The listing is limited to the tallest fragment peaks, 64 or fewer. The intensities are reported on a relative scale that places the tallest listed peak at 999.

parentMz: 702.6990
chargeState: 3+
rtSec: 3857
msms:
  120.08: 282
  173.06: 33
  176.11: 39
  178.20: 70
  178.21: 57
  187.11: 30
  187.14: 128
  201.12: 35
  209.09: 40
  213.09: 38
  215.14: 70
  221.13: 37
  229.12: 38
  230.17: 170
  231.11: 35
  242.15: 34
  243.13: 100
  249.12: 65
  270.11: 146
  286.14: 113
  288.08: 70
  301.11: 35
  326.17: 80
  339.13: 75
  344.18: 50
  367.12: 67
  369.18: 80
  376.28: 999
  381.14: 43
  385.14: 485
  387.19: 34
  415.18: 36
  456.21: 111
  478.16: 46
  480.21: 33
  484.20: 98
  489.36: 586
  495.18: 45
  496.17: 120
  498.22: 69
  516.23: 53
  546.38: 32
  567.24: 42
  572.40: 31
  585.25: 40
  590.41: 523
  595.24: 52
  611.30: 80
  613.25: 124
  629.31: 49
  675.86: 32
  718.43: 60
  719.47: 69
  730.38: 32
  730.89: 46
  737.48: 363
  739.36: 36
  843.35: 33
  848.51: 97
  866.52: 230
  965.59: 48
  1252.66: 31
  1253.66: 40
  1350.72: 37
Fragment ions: 376.28 -> y1 +K[+229.1629]; 489.36 -> y2 +I; 590.41 -> y3 +T; 737.48 -> y4 +F; 866.52 -> y5 +E; 965.59 -> y6 +V; 1252.66 -> y9 +GDD; 173.06 -> b2 +GD; 286.14 -> b3 +L; 415.18 -> b4 +E; 516.23 -> b5 +T; 629.31 -> b6 +L; 572.40 -> y3-18; 719.47 -> y4-18; 848.51 -> y5-18; 730.38 -> y11-18(2+); 498.22 -> b5-18; 611.30 -> b6-18; 739.36 -> b7-18; 387.19 -> a4; 187.14 -> int. TL-28; 201.12 -> int. DL-28; 215.14 -> int. TL; 221.13 -> int. FT-28; 229.12 -> int. DL; 231.11 -> int. FT-18; 242.15 -> int. LQ; 243.13 -> int. LE; 249.12 -> int. FT; 270.11 -> int. PGD; 288.08 -> int. GDD; 326.17 -> int. LET-18; 344.18 -> int. LET; 385.14 -> int. PGDD; 484.20 -> int. PGDDV; 613.25 -> int. PGDDVE; 120.08 -> Imm-F; 230.17 -> cleaved tag; 730.89 -> y11-18(2+) 13C; 1253.66 -> y9 13C
Possible peptides: {"GDLETLQPGDDVEFTIK[+229.1629]": 0.99}
Mods: a TMT 6/10/11-plex tag on K17 | Molecular formula: C90[13C]4H149N20[15N]O33 | Monoisotopic mass: 2105.0731 Da | Precursor mass error: +1.0 ppm | Explained intensity: 82% | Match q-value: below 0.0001 | Protein match: Cold shock domain-containing protein E1 (Csde1, Q91W50) | Residues: 218-234 | Taxon: Mus musculus | Neutral mass: 2105.075 Da

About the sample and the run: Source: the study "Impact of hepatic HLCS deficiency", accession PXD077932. The material is from Mus musculus. Sample conditions: run type: fraction series; material: liver; genotype: Hlcs floxed; time: 24 h fasted; tmt mix: eGFP-injected control and iCre-injected Hlcs liver knockout; fraction: 23. Proteins were subjected to digestion with trypsin. The mass spectrometer used was Orbitrap Fusion Lumos, with HCD as the fragmentation method.